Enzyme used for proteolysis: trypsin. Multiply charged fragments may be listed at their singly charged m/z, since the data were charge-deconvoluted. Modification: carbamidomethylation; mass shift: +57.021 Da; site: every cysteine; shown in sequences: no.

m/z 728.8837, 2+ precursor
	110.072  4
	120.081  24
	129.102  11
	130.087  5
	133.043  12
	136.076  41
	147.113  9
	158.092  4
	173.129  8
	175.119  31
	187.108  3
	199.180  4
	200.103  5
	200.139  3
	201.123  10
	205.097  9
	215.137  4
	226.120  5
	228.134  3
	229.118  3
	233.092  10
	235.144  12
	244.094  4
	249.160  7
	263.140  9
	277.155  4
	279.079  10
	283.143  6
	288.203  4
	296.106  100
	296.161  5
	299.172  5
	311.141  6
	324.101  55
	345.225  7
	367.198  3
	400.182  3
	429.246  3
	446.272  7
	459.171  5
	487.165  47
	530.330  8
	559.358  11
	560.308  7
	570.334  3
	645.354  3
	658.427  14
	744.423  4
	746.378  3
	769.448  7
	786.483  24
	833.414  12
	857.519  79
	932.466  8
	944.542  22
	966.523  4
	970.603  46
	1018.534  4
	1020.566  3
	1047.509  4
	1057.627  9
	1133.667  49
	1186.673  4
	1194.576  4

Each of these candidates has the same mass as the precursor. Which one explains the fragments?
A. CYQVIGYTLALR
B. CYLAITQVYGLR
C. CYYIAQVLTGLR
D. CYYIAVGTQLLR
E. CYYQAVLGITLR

CYYIAQVLTGLR, listed as C.

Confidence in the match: 0.99
Fragment annotation: 296.11 [a2], 857.52 [y8], 324.10 [b2], 1133.67 [y10], 487.17 [b3], 970.60 [y9], 136.08 [imm(Y)], 175.12 [y1], 786.48 [y7], 658.43 [y6], 133.04 [a1], 559.36 [y5], 345.23 [y3], 446.27 [y4], 249.16 [int(YI-CO)], 200.10 [int(AQ)], 299.17 [int(AQV)], 459.17 [a3], 277.16 [int(YI)], 288.20 [y2], 215.14 [int(LT)], 158.09 [y1-NH3], 429.25 [y4-NH3], 228.13 [int(QV)], 200.14 [int(QV-CO)]